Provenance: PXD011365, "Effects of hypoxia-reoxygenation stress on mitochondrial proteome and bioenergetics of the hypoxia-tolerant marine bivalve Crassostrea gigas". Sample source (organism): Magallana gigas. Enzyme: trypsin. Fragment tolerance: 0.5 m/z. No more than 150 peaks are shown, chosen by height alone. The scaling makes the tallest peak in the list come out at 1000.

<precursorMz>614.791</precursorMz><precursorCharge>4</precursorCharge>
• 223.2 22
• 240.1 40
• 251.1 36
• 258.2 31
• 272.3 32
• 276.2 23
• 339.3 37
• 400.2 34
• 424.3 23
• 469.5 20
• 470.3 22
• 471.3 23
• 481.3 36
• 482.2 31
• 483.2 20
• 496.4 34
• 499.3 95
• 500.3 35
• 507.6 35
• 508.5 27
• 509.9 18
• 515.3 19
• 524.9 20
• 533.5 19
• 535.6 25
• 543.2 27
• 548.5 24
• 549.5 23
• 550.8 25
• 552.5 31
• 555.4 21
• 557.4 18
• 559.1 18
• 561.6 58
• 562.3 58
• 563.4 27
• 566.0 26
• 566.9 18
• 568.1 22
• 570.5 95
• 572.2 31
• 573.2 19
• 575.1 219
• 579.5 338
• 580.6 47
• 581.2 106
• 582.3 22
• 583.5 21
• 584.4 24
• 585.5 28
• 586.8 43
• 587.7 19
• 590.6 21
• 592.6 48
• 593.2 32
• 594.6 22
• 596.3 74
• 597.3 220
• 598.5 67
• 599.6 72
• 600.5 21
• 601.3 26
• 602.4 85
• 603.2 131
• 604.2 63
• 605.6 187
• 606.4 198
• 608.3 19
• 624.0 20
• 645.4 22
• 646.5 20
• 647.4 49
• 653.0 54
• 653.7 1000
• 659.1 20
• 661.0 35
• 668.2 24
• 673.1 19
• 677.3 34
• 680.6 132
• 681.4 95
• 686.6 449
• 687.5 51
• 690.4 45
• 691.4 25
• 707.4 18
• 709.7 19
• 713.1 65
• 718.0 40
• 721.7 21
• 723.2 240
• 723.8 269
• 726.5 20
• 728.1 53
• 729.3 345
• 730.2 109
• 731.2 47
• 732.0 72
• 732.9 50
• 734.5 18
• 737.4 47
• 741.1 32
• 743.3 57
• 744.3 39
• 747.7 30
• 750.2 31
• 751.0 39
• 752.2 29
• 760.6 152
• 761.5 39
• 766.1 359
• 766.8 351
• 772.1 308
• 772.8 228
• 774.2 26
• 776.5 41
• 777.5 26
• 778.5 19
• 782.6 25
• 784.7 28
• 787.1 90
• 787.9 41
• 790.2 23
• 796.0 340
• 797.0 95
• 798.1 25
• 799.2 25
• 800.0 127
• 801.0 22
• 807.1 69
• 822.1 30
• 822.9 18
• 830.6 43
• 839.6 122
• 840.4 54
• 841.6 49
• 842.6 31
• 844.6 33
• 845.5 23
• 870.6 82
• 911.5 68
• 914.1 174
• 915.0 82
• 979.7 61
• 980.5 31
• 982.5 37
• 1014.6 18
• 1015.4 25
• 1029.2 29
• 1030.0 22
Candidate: AAEQVMSGYC(cam)IQQAEKEKEEK
Reliability: very high
Intensity explained: 32% | Cleavages seen: 10 of 20 | Observed mass: 2455.135 Da
Matched peaks:
- y16 3+, 653.7
- y17 3+, 686.6
- y18 3+, 729.3
- y20 3+, 796.0
- y19 3+, 772.1
- b11 2+, 605.6
- y15 2+, 914.1
- y12 2+ or b14-H2O 2+, 760.6
- y11 2+, 680.6
- b5, 499.3
- a6, 602.4
- y14 2+, 870.6
- b5 13C, 500.3
- b4, 400.2
- y2, 276.2